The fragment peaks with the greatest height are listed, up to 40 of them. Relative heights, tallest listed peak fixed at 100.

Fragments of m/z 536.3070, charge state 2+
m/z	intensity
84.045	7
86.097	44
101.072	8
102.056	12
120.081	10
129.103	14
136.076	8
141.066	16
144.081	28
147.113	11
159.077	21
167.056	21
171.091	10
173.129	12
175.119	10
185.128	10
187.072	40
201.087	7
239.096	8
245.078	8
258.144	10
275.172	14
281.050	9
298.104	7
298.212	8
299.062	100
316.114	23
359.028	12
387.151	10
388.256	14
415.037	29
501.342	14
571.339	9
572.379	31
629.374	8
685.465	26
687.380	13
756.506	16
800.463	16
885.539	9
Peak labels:
* 147.113 = y1 +K
* 275.172 = y2 +Q
* 388.256 = y3 +L
* 501.342 = y4 +L
* 572.379 = y5 +A
* 685.465 = y6 +L
* 756.506 = y7 +A
* 885.539 = y8 +E
* 187.072 = b2 +AD
* 316.114 = b3 +E
* 387.151 = b4 +A
* 129.103 = y1-H2O
* 258.144 = y2-NH3
* 298.104 = b3-H2O
* 159.077 = a2
* 185.128 = int. AL
* 201.087 = int. EA
* 245.078 = int. DE
* 298.212 = int. LAL
* 84.045 = imm(E-H2O)
* 86.097 = imm(L/I)
* 101.072 = imm(Q)
* 102.056 = imm(E)
Assignment: ADEALALLQK (prob. 99%)
Chemical formula: C47H82N12O16
Calculated monoisotopic mass: 1070.5972 Da
Bond coverage: 8 of 9
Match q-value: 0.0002
Source protein: Coatomer subunit epsilon (SMACR_02690, A0A8S9A5W7)
Taxon: Sordaria macrospora
Measured neutral mass: 1070.599 Da
Order not shown by the fragments: A1-D2

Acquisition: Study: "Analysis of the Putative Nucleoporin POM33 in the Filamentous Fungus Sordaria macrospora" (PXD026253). The sample under study is from Sordaria macrospora. Conditions of this sample: material: mycelium; medium: biomalt maize medium (BMM), liquid; time: 3 days growth; extract: anti-TagRFP-T pulldown, in-gel tryptic digest. Peptides were generated by digestion with trypsin. Data were collected on Q Exactive HF. Where isotope peaks gave a fragment's charge, it was converted to its singly charged m/z.